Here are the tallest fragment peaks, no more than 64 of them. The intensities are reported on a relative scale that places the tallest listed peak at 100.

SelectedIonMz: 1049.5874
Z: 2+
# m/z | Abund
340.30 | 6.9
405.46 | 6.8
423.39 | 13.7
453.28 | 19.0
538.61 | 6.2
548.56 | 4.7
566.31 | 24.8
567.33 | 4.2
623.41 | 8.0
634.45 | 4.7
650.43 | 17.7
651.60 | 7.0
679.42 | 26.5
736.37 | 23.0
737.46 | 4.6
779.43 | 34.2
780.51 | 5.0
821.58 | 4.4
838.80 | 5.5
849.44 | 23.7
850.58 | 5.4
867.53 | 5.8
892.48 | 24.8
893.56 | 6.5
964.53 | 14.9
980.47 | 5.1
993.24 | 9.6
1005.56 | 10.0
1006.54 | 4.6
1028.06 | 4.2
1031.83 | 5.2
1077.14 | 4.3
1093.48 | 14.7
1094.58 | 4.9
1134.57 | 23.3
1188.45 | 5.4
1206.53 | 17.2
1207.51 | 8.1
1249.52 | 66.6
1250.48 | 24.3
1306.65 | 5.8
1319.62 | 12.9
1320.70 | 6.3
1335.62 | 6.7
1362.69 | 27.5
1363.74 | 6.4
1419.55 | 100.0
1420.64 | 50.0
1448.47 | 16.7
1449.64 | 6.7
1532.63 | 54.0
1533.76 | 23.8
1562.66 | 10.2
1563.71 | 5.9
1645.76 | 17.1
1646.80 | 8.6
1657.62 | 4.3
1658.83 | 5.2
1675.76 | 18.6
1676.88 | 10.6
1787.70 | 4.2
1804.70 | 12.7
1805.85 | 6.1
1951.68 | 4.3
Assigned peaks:
423.39 → y3+ +EFK
650.43 → y5+ +NI
779.43 → y6+ +E
892.48 → y7+ +L
1005.56 → y8+ +L
1134.57 → y9+ +E
1249.52 → y10+ +D
1362.69 → y11+ +I
1419.55 → y12+ +G
1532.63 → y13+ +I
1645.76 → y14+ +I
993.24 → y17++ +PLE
453.28 → b4+
566.31 → b5+ +I
679.42 → b6+ +I
736.37 → b7+ +G
849.44 → b8+ +I
964.53 → b9+ +D
1093.48 → b10+ +E
1206.53 → b11+ +L
1319.62 → b12+ +L
1562.66 → b14+ +EN
1675.76 → b15+ +I
1804.70 → b16+ +E
1188.45 → b11-H2O+
1658.83 → b15-NH3+
1787.70 → b16-NH3+
821.58 → a8+
567.33 → b5+ iso1
651.60 → y5+ iso1
737.46 → b7+ iso1
780.51 → y6+ iso1
850.58 → b8+ iso1
893.56 → y7+ iso1
1006.54 → y8+ iso1
1094.58 → b10+ iso1
1207.51 → b11+ iso1
1250.48 → y10+ iso1
1320.70 → b12+ iso1
1363.74 → y11+ iso1
1420.64 → y12+ iso1
1533.76 → y13+ iso1
1563.71 → b14+ iso1
1646.80 → y14+ iso1
1676.88 → b15+ iso1
1805.85 → b16+ iso1
Assignment: IPLEIIGIDELLENIEFK (prob. 99%)
PTMs: none
Molecular formula: C98H160N20O30
Calculated mass: 2097.1609 Da
Bonds covered: 14 of 17
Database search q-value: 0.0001
Order not fixed by the main ion series: P2-E4, F17-K18

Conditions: Species listed for the study: Bathymodiolus thermophilus and Bathymodiolus azoricus. Experimental condition: material: gill tissue. Digested with trypsin. Fragment masses are of low resolution, good to about 0.5 m/z.